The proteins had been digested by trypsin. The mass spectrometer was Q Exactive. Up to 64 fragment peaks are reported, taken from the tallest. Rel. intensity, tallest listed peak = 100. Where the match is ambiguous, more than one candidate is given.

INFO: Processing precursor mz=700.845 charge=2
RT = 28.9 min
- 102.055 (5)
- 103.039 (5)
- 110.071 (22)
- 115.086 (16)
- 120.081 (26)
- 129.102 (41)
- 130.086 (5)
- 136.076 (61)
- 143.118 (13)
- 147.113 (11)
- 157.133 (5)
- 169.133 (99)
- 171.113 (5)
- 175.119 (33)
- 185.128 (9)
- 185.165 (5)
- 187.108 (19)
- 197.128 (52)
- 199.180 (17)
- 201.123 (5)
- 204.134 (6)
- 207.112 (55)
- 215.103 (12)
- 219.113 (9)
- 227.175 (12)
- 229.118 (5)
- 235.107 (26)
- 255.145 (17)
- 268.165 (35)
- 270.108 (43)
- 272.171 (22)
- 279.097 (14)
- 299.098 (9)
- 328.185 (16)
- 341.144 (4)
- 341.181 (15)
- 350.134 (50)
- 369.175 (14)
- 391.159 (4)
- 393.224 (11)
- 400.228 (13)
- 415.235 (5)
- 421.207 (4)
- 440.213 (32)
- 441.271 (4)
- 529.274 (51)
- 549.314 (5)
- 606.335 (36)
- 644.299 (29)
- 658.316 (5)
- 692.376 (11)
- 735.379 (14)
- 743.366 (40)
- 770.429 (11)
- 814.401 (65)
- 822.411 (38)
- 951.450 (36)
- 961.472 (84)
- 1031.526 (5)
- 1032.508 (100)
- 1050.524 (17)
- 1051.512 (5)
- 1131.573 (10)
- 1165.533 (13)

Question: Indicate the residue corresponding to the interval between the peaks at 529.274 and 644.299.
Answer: The difference is 115.025, which corresponds to aspartate (D), residue mass 115.027.

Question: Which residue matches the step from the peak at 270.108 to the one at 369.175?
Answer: Peak-to-peak difference 99.067; matches valine (V), residue mass 99.068.

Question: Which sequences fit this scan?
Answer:
1) GDPVAFAVDEQPR, probability 0.99

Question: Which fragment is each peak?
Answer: imm E at 102.055 | imm F at 120.081 | y1 at 175.119 | y2-NH3 at 255.145 | internal PVA at 268.165 | b3 at 270.108 | y2 at 272.171 | a4 at 341.181 | b4 at 369.175 | y3 at 400.228 | internal PVAF at 415.235 | b5 at 440.213 | y4 at 529.274 | y5 at 644.299 | b7 at 658.316 | y6 at 743.366 | y7 at 814.401 | y8 at 961.472 | y9 at 1032.508 | y10 at 1131.573

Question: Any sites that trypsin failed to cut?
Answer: It has none.

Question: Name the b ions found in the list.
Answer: b3, b4, b5 and b7.